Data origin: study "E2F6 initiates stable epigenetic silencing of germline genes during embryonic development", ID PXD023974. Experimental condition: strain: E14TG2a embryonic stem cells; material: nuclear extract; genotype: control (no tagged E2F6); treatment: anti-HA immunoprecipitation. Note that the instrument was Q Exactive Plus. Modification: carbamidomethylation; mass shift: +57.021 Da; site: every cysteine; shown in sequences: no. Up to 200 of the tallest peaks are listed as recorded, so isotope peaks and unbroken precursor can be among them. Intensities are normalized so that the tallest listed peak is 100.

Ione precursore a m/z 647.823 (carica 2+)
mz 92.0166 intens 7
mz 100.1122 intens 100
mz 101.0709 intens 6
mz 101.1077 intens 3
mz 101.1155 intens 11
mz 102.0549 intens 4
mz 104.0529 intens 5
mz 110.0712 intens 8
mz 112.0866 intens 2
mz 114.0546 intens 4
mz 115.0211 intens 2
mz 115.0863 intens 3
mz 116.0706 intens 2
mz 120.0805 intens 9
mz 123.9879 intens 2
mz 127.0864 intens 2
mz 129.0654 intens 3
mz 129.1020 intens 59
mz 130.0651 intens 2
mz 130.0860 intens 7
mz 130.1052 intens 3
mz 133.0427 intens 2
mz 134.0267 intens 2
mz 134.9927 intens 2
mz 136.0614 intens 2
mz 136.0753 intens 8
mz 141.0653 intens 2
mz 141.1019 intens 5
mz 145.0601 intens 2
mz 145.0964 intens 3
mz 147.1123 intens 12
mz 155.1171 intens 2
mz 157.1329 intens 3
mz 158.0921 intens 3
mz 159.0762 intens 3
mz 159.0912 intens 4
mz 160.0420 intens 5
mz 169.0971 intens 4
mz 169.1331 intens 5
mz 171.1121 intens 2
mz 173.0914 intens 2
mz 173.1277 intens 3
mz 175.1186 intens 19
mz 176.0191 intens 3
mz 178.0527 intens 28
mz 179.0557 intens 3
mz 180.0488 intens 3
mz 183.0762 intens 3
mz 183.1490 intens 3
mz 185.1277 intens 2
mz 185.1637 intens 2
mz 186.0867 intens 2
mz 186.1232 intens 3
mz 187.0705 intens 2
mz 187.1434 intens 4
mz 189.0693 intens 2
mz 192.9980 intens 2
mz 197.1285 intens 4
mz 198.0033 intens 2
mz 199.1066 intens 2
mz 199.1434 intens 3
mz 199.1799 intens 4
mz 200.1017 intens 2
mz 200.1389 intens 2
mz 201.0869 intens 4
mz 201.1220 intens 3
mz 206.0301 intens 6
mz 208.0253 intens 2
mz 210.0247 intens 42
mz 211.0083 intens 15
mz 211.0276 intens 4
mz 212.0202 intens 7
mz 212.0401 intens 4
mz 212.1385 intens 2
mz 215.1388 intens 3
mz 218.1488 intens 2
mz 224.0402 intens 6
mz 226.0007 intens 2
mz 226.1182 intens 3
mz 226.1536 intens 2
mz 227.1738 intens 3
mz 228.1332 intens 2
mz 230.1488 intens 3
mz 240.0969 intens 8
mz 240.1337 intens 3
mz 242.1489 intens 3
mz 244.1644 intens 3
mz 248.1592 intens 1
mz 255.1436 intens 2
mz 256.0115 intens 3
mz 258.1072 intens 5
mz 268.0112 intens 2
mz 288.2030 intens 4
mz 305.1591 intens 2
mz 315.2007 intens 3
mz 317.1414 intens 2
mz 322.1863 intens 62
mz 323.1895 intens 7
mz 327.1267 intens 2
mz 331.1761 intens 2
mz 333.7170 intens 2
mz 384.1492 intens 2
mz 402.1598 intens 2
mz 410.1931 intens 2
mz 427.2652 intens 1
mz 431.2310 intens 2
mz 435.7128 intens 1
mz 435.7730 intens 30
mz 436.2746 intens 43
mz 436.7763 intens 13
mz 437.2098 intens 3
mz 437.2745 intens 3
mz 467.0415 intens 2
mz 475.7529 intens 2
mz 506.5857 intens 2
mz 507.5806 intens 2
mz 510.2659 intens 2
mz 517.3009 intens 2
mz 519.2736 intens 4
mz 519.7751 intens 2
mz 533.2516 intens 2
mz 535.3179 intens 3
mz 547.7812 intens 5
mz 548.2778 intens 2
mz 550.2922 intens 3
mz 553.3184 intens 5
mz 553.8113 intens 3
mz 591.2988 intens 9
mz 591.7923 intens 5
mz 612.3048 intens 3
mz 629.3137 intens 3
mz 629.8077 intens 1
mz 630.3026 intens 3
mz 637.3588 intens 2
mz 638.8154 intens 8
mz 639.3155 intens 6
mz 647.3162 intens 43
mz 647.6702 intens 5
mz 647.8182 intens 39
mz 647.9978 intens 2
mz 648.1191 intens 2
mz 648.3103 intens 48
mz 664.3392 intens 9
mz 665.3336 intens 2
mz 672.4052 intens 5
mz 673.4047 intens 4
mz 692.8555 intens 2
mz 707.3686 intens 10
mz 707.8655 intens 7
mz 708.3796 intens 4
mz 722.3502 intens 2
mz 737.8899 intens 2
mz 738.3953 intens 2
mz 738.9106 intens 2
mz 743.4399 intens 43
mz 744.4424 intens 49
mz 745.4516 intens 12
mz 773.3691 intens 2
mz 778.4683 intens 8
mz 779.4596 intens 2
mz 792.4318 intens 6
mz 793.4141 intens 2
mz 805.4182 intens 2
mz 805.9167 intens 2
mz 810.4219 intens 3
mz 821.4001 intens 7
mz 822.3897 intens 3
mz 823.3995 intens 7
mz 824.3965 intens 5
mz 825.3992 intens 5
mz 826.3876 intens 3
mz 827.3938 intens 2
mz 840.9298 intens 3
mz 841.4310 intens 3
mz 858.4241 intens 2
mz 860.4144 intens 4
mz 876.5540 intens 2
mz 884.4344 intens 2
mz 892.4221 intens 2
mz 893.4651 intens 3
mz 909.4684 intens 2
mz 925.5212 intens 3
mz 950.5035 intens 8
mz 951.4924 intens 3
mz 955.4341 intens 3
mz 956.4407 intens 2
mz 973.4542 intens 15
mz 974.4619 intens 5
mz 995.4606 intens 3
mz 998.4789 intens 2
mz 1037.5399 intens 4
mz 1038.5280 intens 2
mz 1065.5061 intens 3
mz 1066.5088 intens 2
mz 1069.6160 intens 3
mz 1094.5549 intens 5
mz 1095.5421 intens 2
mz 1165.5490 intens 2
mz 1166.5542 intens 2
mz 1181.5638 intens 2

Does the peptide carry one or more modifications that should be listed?
Yes, specifically acetylation on the N-terminus.

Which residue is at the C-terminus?
Residue: arginine (R).

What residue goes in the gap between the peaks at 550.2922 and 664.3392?
The spacing comes out at 114.0470. That corresponds to asparagine (N), residue mass 114.0429.

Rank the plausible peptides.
{"[+42.0106]-ASGSGTKNLDFR": 0.99}

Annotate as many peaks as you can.
175.12 y1
322.19 y2
437.21 y3
550.29 y4
664.34 y5
792.43 y6
950.50 y8
475.75 y8++
1037.54 y9
519.27 y9++
1094.55 y10
547.78 y10++
591.30 y11++
114.05 b1
201.09 b2
258.11 b3
402.16 b5
858.42 b9
973.45 b10
158.09 y1-NH3
305.16 y2-NH3
510.27 y9-H2O++
183.08 b2-H2O
240.10 b3-H2O
327.13 b4-H2O
384.15 b5-H2O
173.09 a2
638.82 prec-H2O++
647.82 prec++
101.11 imm(K)
112.09 imm(R-NH3)
120.08 imm(F)
323.19 y2 isotope
519.78 y9++ isotope
548.28 y10++ isotope
591.79 y11++ isotope
639.32 prec-H2O++ isotope
648.31 prec++ isotope
665.33 y5 isotope
951.49 y8 isotope
974.46 b10 isotope
1038.53 y9 isotope
1095.54 y10 isotope

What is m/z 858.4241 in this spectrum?
m/z 858.4241 is labelled b9, which refers to the first 9 residues (ASGSGTKNL), charge 1+.